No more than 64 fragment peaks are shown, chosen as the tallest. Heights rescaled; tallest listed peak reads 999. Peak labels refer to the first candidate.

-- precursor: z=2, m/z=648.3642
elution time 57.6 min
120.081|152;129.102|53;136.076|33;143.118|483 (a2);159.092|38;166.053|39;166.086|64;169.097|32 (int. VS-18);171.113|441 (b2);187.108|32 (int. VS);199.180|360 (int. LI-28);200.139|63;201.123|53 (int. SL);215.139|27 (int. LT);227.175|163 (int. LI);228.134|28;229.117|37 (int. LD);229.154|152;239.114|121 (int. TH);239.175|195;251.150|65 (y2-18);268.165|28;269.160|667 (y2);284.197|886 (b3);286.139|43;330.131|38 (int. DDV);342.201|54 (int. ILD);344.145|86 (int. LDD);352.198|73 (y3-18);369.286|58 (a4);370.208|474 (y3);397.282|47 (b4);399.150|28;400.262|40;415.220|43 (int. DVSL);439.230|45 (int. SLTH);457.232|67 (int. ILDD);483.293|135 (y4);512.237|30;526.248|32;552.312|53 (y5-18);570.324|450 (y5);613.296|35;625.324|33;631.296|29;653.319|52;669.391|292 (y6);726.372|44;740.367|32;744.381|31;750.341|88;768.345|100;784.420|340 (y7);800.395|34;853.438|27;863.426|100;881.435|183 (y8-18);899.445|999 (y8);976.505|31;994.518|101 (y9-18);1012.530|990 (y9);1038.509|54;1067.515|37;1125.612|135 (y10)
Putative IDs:
1. GLILDDVSLTHL - 99%
Molecular formula: C58H98N14O19 | Monoisotopic mass: 1294.7133 Da | Matched intensity: 82% | Protein's organism: Homo sapiens | Precursor neutral mass: 1294.714 Da | Residues the ladder does not order: G1-L2, H11-L12

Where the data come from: The analysed material came from Homo sapiens. Conditions of this sample: strain: HEK 293T; extract: chymotrypsin digest. Digestion protease: chymotrypsin. Acquired on Q Exactive with HCD.